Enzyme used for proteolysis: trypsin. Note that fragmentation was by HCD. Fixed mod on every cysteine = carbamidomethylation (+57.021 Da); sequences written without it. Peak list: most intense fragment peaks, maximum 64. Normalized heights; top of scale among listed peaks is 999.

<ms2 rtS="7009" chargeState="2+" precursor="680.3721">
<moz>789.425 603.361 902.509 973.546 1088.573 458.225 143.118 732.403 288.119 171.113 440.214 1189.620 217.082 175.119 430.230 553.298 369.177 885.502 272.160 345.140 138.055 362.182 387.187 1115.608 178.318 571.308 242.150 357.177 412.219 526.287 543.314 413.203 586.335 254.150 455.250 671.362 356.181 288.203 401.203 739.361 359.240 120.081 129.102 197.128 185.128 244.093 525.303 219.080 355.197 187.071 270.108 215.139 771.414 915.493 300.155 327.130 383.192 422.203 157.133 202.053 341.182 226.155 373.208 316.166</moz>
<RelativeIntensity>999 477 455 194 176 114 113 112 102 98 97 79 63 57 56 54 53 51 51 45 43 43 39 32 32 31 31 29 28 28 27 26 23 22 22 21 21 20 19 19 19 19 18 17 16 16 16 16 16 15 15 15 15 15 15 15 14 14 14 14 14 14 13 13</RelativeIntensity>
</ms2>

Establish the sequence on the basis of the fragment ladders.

The precursor is at m/z 680.3721, its charge is 2+, and its neutral mass is 1358.730 Da.

The y series is read from the C-terminus and starts from water plus a proton (19.018):
y1 175.119: +156.101 = R
y2 288.203: +113.084 = L/I
y3 359.240: +71.037 = A
y5 603.361: +244.121 = tentatively F + P, or L/I + M, order unknown
y6 732.403: +129.042 = E
y7 789.425: +57.022 = G
y8 902.509: +113.084 = L/I
y9 973.546: +71.037 = A
y10 1088.573: +115.027 = D
y11 1189.620: +101.047 = T
From the last y ion up to MH+: 170.12 = tentatively A + V, or G + L/I, order unknown

b-ion series, N-terminus onward, starting at 1.007 (a proton):
b2 171.113: +170.106 = tentatively A + V, or G + L/I, order unknown
b3 272.160: +101.047 = T
b4 387.187: +115.027 = D
b5 458.225: +71.038 = A
b6 571.308: +113.083 = L/I

Together the steps give {170.106}TDALGE{244.121}ALR, with each open stretch written as its mass. Each L may be isoleucine.

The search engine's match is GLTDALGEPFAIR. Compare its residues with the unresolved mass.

170.106 = GL (calculated 170.106)
244.121 = PF (calculated 244.121)
The whole peptide comes to 1358.719 Da, against 1358.730 measured.

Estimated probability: 90%
Matched peaks:
ion	m/z
imm(F)	120.081
a2+	143.118
int(AL-CO)	157.133
b2+	171.113
y1+	175.119
int(AL)	185.128
int(DA)	187.071
int(LT-H2O)	197.128
int(LT)	215.139
int(TD)	217.082
int(ALG)	242.150
b3-H2O+	254.150
int(TDA-H2O)	270.108
b3+	272.160
int(TDA)	288.119
y2+	288.203
int(DAL)	300.155
int(PFA)	316.166
int(DALG)	357.177
y3+	359.240
b4-H2O+	369.177
b4+	387.187
int(LTDA)	401.203
a5+	430.230
b5-H2O+	440.214
b5+	458.225
a6+	543.314
b6-H2O+	553.298
b6+	571.308
y5-NH3+	586.335
y5+	603.361
precursor-H2O++	671.362
y6+	732.403
b8-H2O+	739.361
y7-H2O+	771.414
y7+	789.425
y8+	902.509
y9+	973.546
y10+	1088.573
y11+	1189.620